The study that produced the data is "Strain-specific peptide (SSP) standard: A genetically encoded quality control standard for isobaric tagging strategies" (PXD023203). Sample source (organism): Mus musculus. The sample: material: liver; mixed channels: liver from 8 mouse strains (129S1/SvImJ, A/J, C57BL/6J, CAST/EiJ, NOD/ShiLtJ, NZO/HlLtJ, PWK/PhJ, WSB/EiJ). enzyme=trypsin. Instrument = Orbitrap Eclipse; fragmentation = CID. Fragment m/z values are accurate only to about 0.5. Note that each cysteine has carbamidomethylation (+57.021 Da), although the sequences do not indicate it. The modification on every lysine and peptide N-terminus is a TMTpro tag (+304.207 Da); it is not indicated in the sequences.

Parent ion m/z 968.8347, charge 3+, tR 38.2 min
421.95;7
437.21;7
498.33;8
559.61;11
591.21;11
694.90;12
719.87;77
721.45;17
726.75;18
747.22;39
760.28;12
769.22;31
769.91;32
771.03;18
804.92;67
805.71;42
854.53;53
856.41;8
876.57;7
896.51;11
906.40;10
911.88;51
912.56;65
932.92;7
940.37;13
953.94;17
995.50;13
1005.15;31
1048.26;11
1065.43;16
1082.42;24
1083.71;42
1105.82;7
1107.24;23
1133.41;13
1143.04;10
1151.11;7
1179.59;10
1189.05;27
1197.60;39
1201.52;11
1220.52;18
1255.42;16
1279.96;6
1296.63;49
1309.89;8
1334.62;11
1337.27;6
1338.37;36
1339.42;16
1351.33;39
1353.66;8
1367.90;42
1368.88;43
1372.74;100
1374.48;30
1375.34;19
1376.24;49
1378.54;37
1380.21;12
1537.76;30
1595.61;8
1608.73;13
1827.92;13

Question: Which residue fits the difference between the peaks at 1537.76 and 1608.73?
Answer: Gap 70.97: alanine (A), residue mass 71.04.

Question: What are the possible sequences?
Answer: KEEGEQEVAVDEGSDENK (almost certain)

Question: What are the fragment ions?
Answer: 896.51: y5+, 1082.42: y7+, 1197.60: y8+, 1296.63: y9+, 1367.90: y10+, 1595.61: y12+, 995.50: b3+, 498.33: b3++, 591.21: b5++, 1309.89: b6+, 719.87: b7++, 1537.76: b8+, 769.91: b8++, 1608.73: b9+, 804.92: b9++, 854.53: b10++, 911.88: b11++, 1005.15: b13++, 1105.82: b15++, 1065.43: y7-NH3+, 1179.59: y8-H2O+, 1368.88: y10+ isotope